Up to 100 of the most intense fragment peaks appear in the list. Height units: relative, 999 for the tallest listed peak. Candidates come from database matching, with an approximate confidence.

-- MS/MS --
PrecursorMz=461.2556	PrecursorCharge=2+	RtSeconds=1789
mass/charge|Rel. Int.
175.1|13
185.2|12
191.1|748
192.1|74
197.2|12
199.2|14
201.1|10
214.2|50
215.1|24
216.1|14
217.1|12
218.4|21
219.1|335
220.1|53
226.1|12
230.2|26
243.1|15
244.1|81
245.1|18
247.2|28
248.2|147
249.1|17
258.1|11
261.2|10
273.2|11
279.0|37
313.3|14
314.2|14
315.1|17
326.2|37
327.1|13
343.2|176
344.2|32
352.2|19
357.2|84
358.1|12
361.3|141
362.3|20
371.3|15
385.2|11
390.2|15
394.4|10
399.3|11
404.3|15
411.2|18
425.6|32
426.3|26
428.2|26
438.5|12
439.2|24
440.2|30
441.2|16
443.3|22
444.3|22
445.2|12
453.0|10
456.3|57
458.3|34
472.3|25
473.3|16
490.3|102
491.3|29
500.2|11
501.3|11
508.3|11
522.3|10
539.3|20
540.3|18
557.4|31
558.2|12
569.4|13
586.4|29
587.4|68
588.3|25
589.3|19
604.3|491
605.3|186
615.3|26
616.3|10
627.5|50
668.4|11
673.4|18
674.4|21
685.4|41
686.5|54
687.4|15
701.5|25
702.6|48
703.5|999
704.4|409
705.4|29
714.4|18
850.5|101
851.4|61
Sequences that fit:
1) AFVNELTK (99%)
Modifications: none
Chemical formula: C42H68N10O13
Monoisotopic mass: 920.4967 Da
Explained intensity: 72%
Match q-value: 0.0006
Neutral mass: 920.497 Da
Peak identities: 703.5: y6 | 191.1: a2 | 604.3: y5 | 704.4: y6 iso1 | 219.1: b2 | 605.3: y5 iso1 | 343.2: y3-H2O or y6-H2O²⁺ | 248.2: y2 | 361.3: y3 | 490.3: y4 | 850.5: y7 | 587.4: y5-NH3 | 851.4: y7 iso1 | 686.5: y6-NH3 | 685.4: y6-H2O | 586.4: y5-H2O | 491.3: y4 iso1 | 230.2: y2-H2O | 588.3: y5-NH3 iso1 | 472.3: y4-H2O | 674.4: b6 | 362.3: y3 iso1 | 687.4: y6-NH3 iso1

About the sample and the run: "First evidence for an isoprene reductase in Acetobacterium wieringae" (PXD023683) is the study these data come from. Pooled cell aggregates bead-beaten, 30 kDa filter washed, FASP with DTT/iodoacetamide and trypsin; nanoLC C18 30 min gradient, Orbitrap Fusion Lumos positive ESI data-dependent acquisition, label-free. The sample: organism: enrichment culture (Acetobacterium wieringae and Comamonas sp.); material: cells; medium: H2/bicarbonate minimal medium; treatment: no isoprene; time: 10 days. Proteolytic enzyme: trypsin. Which instrument and fragmentation? Orbitrap Fusion Lumos and HCD. The fragment scans are low resolution (about ±0.5 m/z).